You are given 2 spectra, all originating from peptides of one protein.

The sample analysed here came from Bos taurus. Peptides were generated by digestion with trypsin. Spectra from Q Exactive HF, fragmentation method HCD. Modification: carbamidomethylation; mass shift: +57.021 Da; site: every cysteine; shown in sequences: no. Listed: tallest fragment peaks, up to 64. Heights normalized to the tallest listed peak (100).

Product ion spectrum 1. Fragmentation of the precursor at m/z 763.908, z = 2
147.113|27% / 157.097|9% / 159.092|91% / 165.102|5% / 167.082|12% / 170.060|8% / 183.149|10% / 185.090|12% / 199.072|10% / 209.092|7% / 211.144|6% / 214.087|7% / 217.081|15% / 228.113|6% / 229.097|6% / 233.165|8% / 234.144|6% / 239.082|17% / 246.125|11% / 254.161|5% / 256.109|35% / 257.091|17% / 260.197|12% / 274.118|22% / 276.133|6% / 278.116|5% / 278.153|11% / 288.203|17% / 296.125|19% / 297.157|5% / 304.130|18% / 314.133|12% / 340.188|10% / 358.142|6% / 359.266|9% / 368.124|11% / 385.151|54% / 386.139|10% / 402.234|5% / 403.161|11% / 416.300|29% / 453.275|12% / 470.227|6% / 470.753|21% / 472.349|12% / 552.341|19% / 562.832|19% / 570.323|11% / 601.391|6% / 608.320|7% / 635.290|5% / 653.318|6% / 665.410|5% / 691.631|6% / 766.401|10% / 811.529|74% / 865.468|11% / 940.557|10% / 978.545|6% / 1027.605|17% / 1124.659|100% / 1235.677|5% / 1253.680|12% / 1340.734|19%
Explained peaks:
mz,ion
147.113,y1 +K
260.197,y2 +I
359.266,y3 +V
472.349,y4 +L
601.391,y5 +E
811.529,y7 +PL
1027.605,y9 +SE
1124.659,y10 +P
562.832,y10++
1340.734,y12 +SE
274.118,b2 +WS
403.161,b3 +E
256.109,b2-H2O
385.151,b3-H2O
246.125,a2
157.097,int. PS-CO
167.082,int. PS-H2O
183.149,int. PL-CO
185.090,int. PS
199.072,int. SE-H2O
211.144,int. PL
217.081,int. SE
296.125,int. SEP-H2O
314.133,int. SEP
340.188,int. EPL
552.341,int. PLELV
653.318,int. PSEPLE
159.092,Imm-W
Peptide matches:
1. WSEPSEPLELVIK | near certain

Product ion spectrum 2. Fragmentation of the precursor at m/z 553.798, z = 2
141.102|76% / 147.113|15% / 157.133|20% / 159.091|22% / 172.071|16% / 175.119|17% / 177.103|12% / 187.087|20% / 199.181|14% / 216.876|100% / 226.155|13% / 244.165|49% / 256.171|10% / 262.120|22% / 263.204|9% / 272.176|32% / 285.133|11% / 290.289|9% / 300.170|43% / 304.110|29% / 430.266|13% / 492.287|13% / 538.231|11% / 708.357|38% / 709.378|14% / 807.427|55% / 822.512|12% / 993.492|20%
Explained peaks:
mz,ion
147.113,y1 +K
244.165,y2 +P
492.287,y4 +TF
708.357,y6 +TD
807.427,y7 +V
993.492,y8 +W
300.170,b2 +IW
226.155,y2-H2O
272.176,a2
159.091,Imm-W
Peptide matches:
1. IWVTDTFPK | near certain

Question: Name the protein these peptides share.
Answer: Immunoglobulin superfamily member 1 (IGSF1, A0AAA9SNC4).

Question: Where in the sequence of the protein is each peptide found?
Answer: IWVTDTFPK (356-364), WSEPSEPLELVIK (803-815).

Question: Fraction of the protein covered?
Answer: 22 of 1378 residues; coverage 2%.